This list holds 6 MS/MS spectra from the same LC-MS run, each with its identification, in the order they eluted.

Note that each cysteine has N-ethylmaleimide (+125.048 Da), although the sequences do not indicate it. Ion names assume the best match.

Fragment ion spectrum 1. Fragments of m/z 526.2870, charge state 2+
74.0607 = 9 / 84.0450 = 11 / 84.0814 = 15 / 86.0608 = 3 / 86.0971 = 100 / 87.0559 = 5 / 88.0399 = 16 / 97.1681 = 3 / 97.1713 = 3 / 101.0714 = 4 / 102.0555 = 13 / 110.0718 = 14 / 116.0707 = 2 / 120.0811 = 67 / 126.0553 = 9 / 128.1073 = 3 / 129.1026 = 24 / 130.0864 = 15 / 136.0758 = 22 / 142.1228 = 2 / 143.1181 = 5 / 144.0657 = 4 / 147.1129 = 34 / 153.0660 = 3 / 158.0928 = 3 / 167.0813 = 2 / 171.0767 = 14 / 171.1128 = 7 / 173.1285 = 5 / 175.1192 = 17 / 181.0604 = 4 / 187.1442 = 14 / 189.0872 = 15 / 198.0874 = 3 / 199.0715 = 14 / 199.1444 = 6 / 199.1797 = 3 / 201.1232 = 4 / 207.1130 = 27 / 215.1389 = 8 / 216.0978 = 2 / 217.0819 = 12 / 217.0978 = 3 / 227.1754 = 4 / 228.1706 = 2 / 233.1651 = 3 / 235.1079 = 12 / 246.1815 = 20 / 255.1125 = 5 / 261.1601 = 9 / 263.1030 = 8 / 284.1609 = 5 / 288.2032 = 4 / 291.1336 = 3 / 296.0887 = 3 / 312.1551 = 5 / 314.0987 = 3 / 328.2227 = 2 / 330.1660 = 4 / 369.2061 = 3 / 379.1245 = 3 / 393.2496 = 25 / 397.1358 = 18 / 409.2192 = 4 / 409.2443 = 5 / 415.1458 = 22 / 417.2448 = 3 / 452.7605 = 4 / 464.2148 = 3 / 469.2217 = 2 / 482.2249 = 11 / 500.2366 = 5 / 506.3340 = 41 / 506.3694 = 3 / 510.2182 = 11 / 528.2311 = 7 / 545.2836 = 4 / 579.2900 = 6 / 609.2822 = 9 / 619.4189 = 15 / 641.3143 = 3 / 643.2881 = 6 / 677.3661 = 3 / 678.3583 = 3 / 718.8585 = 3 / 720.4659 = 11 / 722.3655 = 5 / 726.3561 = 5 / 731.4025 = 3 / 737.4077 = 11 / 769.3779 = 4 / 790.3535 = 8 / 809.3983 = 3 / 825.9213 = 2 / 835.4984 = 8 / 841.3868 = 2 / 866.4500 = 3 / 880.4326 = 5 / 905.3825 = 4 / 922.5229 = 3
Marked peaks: 147.1129 -> y(1) +K, 246.1815 -> y(2) +V, 393.2496 -> y(3) +F, 506.3340 -> y(4) +L, 619.4189 -> y(5) +I, 720.4659 -> y(6) +T, 835.4984 -> y(7) +D, 922.5229 -> y(8) +S, 217.0819 -> b(2) +ES, 129.1026 -> y(1)-H2O, 130.0864 -> y(1)-NH3, 228.1706 -> y(2)-H2O, 409.2443 -> y(7)-H2O++, 452.7605 -> y(8)-H2O++, 199.0715 -> b(2)-H2O, 314.0987 -> b(3)-H2O, 415.1458 -> b(4)-H2O, 528.2311 -> b(5)-H2O, 641.3143 -> b(6)-H2O, 102.0555 -> a(1), 189.0872 -> a(2), 187.1442 -> int. TI-CO, 199.1797 -> int. IL-CO, 215.1389 -> int. TI, 227.1754 -> int. IL, 233.1651 -> int. LF-CO, 261.1601 -> int. LF, 312.1551 -> int. DTI-H2O, 328.2227 -> int. TIL, 330.1660 -> int. DTI, 74.0607 -> imm T, 84.0450 -> imm E-H2O, 84.0814 -> imm K-NH3, 86.0971 -> imm L/I, 88.0399 -> imm D, 120.0811 -> imm F
Potential peptides:
1. ESDTILFVK	0.99
Chemical formula: C48H78N10O16
Share of listed intensity explained: 60%
Source protein: Nuclear pore membrane glycoprotein 210 (Gp210, A1Z6H7)
Likely also present: FDFSM(ox)YAR [z=2] - 175.1192 -> y(1), 263.1030 -> b(2), 409.2192 -> y(3), 643.2881 -> y(5), 790.3535 -> y(6), 905.3825 -> y(7)

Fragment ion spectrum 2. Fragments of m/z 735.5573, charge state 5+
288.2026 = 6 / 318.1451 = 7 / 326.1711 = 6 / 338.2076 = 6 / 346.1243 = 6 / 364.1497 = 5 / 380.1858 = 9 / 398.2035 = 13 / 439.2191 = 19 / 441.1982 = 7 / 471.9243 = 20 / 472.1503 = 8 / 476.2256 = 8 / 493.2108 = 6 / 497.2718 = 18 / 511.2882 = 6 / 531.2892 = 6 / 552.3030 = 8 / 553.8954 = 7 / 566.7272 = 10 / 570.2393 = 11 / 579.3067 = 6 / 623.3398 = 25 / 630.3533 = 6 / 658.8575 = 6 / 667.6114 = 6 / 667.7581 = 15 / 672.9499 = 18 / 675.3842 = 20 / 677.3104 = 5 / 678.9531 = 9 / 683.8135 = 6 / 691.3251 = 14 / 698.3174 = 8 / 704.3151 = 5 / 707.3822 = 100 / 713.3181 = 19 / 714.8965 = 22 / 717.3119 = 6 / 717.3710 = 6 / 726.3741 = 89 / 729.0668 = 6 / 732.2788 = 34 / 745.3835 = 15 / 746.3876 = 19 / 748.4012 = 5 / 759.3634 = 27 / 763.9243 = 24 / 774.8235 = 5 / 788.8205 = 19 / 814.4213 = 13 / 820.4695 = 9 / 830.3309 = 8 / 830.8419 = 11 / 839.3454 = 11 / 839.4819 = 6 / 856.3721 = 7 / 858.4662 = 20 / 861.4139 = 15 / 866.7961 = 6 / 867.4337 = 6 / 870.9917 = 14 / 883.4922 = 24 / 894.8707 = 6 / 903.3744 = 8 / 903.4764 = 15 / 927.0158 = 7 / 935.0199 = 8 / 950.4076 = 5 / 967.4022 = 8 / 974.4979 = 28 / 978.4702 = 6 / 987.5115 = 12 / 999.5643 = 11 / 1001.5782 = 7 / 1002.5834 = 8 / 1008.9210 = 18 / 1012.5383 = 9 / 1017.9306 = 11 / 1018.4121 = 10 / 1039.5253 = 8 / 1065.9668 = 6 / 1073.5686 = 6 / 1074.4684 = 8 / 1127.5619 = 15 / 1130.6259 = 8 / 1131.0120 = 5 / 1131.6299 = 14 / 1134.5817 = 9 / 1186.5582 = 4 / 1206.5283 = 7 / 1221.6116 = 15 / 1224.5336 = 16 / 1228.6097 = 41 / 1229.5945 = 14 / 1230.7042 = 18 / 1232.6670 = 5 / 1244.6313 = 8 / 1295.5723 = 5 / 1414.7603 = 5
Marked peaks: 903.4764 -> y(7), 658.8575 -> y(11)++, 707.3822 -> y(12)++ +P, 471.9243 -> y(12)+++, 763.9243 -> y(13)++ +L, 820.4695 -> y(14)++ +L, 870.9917 -> y(15)++ +T, 935.0199 -> y(16)++ +Q, 856.3721 -> b(8), 493.2108 -> b(9)++ +E, 566.7272 -> b(10)++ +M(ox), 667.7581 -> b(12)++ +SD, 732.2788 -> b(13)++ +E, 788.8205 -> b(14)++ +I, 839.3454 -> b(15)++ +T, 903.3744 -> b(16)++ +Q, 967.4022 -> b(17)++ +Q, 1017.9306 -> b(18)++ +T, 678.9531 -> b(18)+++, 1074.4684 -> b(19)++ +L, 1131.0120 -> b(20)++ +L, 839.4819 -> y(7)-CH4SO, 675.3842 -> y(12)-CH4SO++, 1008.9210 -> b(18)-H2O++, 511.2882 -> int. PGIKD
Potential peptides:
1. RHFGDGGEEM(ox)SDEITQQTLLPGIKDPNLWM(ox)VK	0.99
Chemical formula: C159H249N43O53S2
Share of listed intensity explained: 31%
Source protein: Transcription elongation factor SPT5 (Spt5, Q9V460)

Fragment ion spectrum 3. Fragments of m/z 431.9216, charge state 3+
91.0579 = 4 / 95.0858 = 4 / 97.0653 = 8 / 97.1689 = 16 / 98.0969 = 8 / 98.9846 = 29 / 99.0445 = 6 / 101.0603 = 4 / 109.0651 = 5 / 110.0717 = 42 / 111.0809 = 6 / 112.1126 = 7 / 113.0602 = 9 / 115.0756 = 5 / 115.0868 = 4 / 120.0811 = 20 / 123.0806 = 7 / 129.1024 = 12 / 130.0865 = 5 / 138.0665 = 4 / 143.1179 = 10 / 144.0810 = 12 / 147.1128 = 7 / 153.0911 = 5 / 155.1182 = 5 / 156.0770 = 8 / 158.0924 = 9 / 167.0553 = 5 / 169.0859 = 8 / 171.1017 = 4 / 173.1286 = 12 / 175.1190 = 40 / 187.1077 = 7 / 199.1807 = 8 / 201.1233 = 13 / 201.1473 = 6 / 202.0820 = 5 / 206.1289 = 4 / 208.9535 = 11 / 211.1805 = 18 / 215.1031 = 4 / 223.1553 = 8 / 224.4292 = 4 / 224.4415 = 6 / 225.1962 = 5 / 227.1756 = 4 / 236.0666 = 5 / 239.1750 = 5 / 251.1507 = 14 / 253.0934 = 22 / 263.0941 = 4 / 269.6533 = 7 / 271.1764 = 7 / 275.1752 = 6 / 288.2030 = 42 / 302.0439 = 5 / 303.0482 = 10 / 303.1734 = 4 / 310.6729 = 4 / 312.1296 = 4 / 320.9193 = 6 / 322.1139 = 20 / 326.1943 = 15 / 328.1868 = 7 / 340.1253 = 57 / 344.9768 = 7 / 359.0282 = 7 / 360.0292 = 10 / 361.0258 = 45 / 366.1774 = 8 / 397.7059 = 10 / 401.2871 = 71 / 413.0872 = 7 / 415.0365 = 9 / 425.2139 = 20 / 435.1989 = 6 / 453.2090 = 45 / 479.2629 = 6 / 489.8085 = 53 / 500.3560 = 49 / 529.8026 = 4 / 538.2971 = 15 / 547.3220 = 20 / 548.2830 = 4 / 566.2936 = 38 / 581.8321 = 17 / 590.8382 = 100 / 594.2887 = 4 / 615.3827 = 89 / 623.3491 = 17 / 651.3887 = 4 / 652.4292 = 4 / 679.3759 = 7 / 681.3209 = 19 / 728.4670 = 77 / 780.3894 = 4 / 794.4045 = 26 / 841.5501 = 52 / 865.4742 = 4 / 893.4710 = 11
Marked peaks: 175.1190 -> y(1) +R, 288.2030 -> y(2) +L, 401.2871 -> y(3) +L, 201.1473 -> y(3)++, 500.3560 -> y(4) +V, 615.3827 -> y(5) +D, 728.4670 -> y(6) +I, 841.5501 -> y(7) +L, 489.8085 -> y(8)++ +H, 547.3220 -> y(9)++ +D, 590.8382 -> y(10)++ +S, 201.1233 -> b(2) +LS, 453.2090 -> b(4) +DH, 566.2936 -> b(5) +L, 679.3759 -> b(6) +I, 794.4045 -> b(7) +D, 397.7059 -> b(7)++, 893.4710 -> b(8) +V, 158.0924 -> y(1)-NH3, 271.1764 -> y(2)-NH3, 581.8321 -> y(10)-H2O++, 435.1989 -> b(4)-H2O, 548.2830 -> b(5)-H2O, 173.1286 -> a(2), 425.2139 -> a(4), 538.2971 -> a(5), 865.4742 -> a(8), 187.1077 -> int. DV-CO, 199.1807 -> int. LI-CO, 215.1031 -> int. DV, 223.1553 -> int. HL-CO, 227.1756 -> int. LI, 251.1507 -> int. HL, 253.0934 -> int. DH, 322.1139 -> int. SDH-H2O, 328.1868 -> int. IDV, 340.1253 -> int. SDH, 366.1774 -> int. DHL, 479.2629 -> int. DHLI, 110.0717 -> imm H
Potential peptides:
1. LSDHLIDVLLR	0.99
Chemical formula: C58H100N16O17
Share of listed intensity explained: 68%
Source protein: RE34768p (Alg-2, Q8SYT2)

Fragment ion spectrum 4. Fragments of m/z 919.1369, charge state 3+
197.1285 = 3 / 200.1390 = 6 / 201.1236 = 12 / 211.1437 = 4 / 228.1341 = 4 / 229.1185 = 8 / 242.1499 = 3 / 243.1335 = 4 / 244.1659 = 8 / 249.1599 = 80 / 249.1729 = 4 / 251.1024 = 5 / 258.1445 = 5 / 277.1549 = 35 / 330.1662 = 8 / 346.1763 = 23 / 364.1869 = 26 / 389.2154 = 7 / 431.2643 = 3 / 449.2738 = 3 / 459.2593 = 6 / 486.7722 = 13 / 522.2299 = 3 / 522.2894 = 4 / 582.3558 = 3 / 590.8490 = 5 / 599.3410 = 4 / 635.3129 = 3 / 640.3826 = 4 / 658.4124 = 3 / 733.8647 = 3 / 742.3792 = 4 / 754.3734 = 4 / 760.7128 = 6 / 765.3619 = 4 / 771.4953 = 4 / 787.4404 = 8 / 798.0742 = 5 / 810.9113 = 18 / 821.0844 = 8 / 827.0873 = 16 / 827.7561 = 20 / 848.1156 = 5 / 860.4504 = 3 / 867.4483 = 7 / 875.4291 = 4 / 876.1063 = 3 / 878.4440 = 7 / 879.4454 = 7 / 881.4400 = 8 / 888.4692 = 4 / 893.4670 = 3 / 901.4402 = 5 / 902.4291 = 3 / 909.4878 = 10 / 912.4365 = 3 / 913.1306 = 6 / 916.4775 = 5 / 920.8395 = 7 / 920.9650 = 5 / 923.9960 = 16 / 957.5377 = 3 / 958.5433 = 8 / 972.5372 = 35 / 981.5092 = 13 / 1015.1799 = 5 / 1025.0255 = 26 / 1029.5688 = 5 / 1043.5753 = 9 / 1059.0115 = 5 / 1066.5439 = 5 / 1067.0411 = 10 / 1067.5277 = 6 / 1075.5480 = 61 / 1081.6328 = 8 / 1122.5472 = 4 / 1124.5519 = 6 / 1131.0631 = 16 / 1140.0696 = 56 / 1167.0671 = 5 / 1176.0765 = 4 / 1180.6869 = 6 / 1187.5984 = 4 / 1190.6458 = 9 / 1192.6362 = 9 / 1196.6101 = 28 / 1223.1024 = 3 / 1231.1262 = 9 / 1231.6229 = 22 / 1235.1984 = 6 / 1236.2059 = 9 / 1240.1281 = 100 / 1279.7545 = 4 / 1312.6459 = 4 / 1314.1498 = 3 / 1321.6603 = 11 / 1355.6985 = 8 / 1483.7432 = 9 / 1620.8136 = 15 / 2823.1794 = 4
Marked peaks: 389.2154 -> y(3) +NQK, 787.4404 -> y(6) +RLE, 916.4775 -> y(7) +E, 1029.5688 -> y(8) +L, 1192.6362 -> y(9) +Y, 1355.6985 -> y(10) +Y, 1483.7432 -> y(11) +Q, 742.3792 -> y(11)++, 1620.8136 -> y(12) +H, 810.9113 -> y(12)++, 867.4483 -> y(13)++ +I, 923.9960 -> y(14)++ +L, 981.5092 -> y(15)++ +D, 1025.0255 -> y(16)++ +S, 1075.5480 -> y(17)++ +T, 1140.0696 -> y(18)++ +E, 1196.6101 -> y(19)++ +L, 798.0742 -> y(19)+++, 1240.1281 -> y(20)++ +S, 827.0873 -> y(20)+++, 1321.6603 -> y(21)++ +Y, 881.4400 -> y(21)+++, 277.1549 -> b(2) +LY, 364.1869 -> b(3) +S, 258.1445 -> y(2)-NH3, 733.8647 -> y(11)-NH3++, 1066.5439 -> y(17)-H2O++, 1067.0411 -> y(17)-NH3++, 1131.0631 -> y(18)-H2O++, 1187.5984 -> y(19)-H2O++, 1231.1262 -> y(20)-H2O++, 1231.6229 -> y(20)-NH3++, 1312.6459 -> y(21)-H2O++, 346.1763 -> b(3)-H2O, 459.2593 -> b(4)-H2O, 249.1599 -> a(2), 913.1306 -> parent-H2O+++, 201.1236 -> int. SL, 229.1185 -> int. DL, 243.1335 -> int. LE, 251.1024 -> int. YS, 330.1662 -> int. SLE
Potential peptides:
1. LYSLETSDLIHQYYLERLENQK	0.99
Chemical formula: C124H191N31O40
Share of listed intensity explained: 68%
Source protein: Protein unc-13 homolog 4B (stac, Q9VBY8)

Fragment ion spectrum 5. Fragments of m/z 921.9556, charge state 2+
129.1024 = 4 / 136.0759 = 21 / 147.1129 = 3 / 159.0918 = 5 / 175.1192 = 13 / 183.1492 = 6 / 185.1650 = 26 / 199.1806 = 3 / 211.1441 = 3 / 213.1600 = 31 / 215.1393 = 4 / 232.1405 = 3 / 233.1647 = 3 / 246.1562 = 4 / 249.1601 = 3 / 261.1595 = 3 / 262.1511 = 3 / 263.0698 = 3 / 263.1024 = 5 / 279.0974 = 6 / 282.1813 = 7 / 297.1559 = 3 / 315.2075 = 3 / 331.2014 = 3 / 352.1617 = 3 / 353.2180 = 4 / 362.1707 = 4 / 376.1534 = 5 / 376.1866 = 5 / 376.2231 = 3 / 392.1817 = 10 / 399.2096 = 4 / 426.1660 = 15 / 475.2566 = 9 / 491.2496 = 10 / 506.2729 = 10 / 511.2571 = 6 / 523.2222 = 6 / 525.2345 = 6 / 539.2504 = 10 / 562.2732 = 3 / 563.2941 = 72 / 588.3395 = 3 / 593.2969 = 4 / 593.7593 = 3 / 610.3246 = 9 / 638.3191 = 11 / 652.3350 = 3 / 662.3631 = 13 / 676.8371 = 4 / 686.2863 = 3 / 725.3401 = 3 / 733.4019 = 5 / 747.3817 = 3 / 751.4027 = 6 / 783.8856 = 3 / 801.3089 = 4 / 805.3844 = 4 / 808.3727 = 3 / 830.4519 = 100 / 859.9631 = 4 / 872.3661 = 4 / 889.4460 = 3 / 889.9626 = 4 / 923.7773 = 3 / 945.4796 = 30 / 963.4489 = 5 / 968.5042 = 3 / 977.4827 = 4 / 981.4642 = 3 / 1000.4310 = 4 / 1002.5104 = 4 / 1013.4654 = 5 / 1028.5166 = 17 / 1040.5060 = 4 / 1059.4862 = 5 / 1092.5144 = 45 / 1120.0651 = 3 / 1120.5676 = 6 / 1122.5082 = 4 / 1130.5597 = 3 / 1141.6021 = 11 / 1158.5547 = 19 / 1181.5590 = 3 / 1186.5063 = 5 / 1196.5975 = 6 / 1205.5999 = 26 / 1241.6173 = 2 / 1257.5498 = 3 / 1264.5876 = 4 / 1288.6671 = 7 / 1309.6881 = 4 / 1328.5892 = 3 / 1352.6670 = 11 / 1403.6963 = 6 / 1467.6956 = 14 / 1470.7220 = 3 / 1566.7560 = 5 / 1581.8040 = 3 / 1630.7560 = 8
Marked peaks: 175.1192 -> y(1) +R, 246.1562 -> y(2) +A, 506.2729 -> y(4) +PY, 563.2941 -> y(5) +G, 662.3631 -> y(6) +V, 733.4019 -> y(7) +A, 830.4519 -> y(8) +P, 945.4796 -> y(9) +D, 1092.5144 -> y(10) +M(ox), 1205.5999 -> y(11) +I, 1352.6670 -> y(12) +F, 676.8371 -> y(12)++, 1467.6956 -> y(13) +D, 1630.7560 -> y(14) +Y, 213.1600 -> b(2) +VL, 376.2231 -> b(3) +Y, 491.2496 -> b(4) +D, 638.3191 -> b(5) +F, 751.4027 -> b(6) +I, 1013.4654 -> b(8) +M(ox)D, 1181.5590 -> b(10) +PA, 1028.5166 -> y(10)-CH4SO, 1141.6021 -> y(11)-CH4SO, 1288.6671 -> y(12)-CH4SO, 1403.6963 -> y(13)-CH4SO, 725.3401 -> y(13)-H2O++, 1566.7560 -> y(14)-CH4SO, 185.1650 -> a(2), 610.3246 -> a(5), 889.9626 -> parent-CH4SO++, 233.1647 -> int. FI-CO, 261.1595 -> int. FI, 263.0698 -> int. M(ox)D, 263.1024 -> int. DF, 279.0974 -> int. YD, 376.1534 -> int. IM(ox)D, 376.1866 -> int. DFI, 392.1817 -> int. LYD, 426.1660 -> int. YDF, 523.2222 -> int. DFIM(ox), 539.2504 -> int. LYDF, 136.0759 -> imm Y
Potential peptides:
1. VLYDFIM(ox)DPAVGPYAR	0.99
Chemical formula: C86H127N19O24S
Share of listed intensity explained: 72%
Source protein: Sphingolipid delta(4)-desaturase DES1 (ifc, Q94515)

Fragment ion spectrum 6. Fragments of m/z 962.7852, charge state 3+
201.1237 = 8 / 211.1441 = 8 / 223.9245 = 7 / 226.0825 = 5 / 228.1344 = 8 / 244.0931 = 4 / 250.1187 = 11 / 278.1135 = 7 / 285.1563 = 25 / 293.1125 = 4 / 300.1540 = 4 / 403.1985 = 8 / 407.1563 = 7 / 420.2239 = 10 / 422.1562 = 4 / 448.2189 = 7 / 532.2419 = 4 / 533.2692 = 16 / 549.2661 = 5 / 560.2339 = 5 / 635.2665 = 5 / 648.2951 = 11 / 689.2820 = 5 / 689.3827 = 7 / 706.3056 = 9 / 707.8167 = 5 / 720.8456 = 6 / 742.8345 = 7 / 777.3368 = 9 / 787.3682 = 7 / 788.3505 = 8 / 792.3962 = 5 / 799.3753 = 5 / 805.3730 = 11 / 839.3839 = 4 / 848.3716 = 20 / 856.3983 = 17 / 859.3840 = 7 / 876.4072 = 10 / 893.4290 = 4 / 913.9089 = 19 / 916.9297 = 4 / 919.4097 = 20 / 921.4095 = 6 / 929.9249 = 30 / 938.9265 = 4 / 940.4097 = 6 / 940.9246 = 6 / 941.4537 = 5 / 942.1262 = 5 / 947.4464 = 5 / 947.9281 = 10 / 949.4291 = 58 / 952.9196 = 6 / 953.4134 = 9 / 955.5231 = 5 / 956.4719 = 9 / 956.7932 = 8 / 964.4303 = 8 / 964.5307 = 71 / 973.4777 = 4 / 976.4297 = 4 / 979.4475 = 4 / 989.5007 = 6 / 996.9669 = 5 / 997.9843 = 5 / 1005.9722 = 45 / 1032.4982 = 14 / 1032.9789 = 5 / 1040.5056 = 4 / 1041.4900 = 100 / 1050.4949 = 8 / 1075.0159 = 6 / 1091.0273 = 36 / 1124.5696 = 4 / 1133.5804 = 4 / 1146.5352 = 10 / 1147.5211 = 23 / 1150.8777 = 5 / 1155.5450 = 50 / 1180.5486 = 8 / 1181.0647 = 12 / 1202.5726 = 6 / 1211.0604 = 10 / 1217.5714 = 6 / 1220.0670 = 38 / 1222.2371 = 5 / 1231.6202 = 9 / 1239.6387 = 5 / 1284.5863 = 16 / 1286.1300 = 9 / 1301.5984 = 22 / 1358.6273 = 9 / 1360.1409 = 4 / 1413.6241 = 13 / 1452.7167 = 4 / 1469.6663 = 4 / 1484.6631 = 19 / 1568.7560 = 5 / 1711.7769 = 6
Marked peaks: 533.2692 -> y(4), 648.2951 -> y(5) +D, 777.3368 -> y(6) +E, 848.3716 -> y(7) +A, 919.4097 -> y(8) +A, 1032.4982 -> y(9) +L, 1147.5211 -> y(10) +D, 1284.5863 -> y(11) +H, 1413.6241 -> y(12) +E, 1484.6631 -> y(13) +A, 742.8345 -> y(13)++, 799.3753 -> y(14)++ +I, 1711.7769 -> y(15) +N, 856.3983 -> y(15)++, 913.9089 -> y(16)++ +D, 949.4291 -> y(17)++ +A, 1005.9722 -> y(18)++ +L, 1041.4900 -> y(19)++ +A, 1091.0273 -> y(20)++ +V, 1155.5450 -> y(21)++ +E, 1220.0670 -> y(22)++ +E, 1301.5984 -> y(23)++ +Y, 1358.6273 -> y(24)++ +N, 285.1563 -> b(3) +GLN, 448.2189 -> b(4) +Y, 706.3056 -> b(6) +EE, 805.3730 -> b(7) +V, 876.4072 -> b(8) +A, 989.5007 -> b(9) +L, 940.9246 -> y(17)-NH3++, 996.9669 -> y(18)-H2O++, 1032.9789 -> y(19)-NH3++, 1146.5352 -> y(21)-H2O++, 1211.0604 -> y(22)-H2O++, 560.2339 -> b(5)-NH3, 689.2820 -> b(6)-NH3, 787.3682 -> b(7)-H2O, 788.3505 -> b(7)-NH3, 859.3840 -> b(8)-NH3, 420.2239 -> a(4), 228.1344 -> int. LN, 250.1187 -> int. NY-CO, 278.1135 -> int. NY, 293.1125 -> int. YE, 300.1540 -> int. EVA, 407.1563 -> int. NYE, 422.1562 -> int. YEE
Potential peptides:
1. GLNYEEVALADNIAEHDLAAEDEQTR	0.99
Chemical formula: C121H188N34O48
Share of listed intensity explained: 66%
Source protein: Nuclear pore complex protein Nup153 (Nup153, Q9VXE6)

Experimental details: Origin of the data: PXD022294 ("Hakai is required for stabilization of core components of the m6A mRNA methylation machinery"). Organism(s): Drosophila melanogaster. The study asks how the E3 ubiquitin ligase Hakai contributes to the m6A mRNA methyltransferase complex in Drosophila S2R+ cells. Proteome analyses compared Hakai-depleted cells with lacZ dsRNA control cells using SILAC forward and reverse label swaps, and label-free proteomes were acquired for control knockdowns. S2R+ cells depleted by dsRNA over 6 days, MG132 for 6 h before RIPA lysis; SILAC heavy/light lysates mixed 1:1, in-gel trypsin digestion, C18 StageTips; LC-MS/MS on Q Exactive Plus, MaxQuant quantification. The sample: strain: S2R+; material: cells; genotype: control knockdown (lacZ dsRNA). Enzymatic digestion was performed using trypsin. Fragment spectra were generated by HCD and measured on Q Exactive Plus.